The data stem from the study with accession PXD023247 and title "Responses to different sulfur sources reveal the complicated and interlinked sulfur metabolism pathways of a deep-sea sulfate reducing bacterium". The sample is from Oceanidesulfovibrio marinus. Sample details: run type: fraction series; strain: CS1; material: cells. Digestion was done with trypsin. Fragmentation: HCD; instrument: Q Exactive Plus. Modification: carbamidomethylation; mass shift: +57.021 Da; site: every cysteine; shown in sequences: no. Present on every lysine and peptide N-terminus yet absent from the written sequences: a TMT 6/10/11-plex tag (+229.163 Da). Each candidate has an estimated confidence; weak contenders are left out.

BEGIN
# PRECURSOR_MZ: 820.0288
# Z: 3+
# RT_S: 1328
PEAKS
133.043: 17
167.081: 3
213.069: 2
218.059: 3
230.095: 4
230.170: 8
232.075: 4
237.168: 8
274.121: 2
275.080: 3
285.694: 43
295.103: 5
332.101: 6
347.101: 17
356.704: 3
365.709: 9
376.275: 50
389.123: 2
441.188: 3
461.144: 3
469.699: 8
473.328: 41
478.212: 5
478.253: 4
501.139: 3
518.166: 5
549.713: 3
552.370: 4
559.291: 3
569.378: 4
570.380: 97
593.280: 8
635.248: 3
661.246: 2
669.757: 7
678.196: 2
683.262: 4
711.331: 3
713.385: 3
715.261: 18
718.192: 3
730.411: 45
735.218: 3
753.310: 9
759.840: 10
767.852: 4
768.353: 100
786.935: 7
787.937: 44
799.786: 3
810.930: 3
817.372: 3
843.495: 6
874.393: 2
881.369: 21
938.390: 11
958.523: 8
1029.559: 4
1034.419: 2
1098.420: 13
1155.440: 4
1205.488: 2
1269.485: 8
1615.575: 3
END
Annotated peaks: 376.275 y1; 473.328 y2; 237.168 y2(2+); 570.380 y3; 285.694 y3(2+); 730.411 y4; 365.709 y4(2+); 843.495 y5; 958.523 y6; 1029.559 y7; 478.253 b2; 593.280 b3; 753.310 b4; 881.369 b5; 938.390 b6; 1098.420 b7; 1155.440 b8; 1269.485 b9; 1615.575 b12; 552.370 y3-H2O; 713.385 y4-NH3; 817.372 b5-CH4SO; 874.393 b6-CH4SO; 1034.419 b7-CH4SO; 1205.488 b9-CH4SO; 218.059 int(GC); 232.075 int(CA); 274.121 int(IC); 275.080 int(NC); 332.101 int(CGN); 347.101 int(CAD); 389.123 int(GCGN); 461.144 int(DCQG); 133.043 imm. C(cam); 230.170 cleaved tag
Potential peptides:
- TM[Oxidation]DCQGCGNCADICPPK (0.99)
PTMs: oxidation on M2
Error: +1.0 ppm
Intensity explained: 64%
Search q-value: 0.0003
Observed mass: 2457.065 Da
Peptide ends: one end was not made by the enzyme
Residues whose order the peaks leave open: T1-M2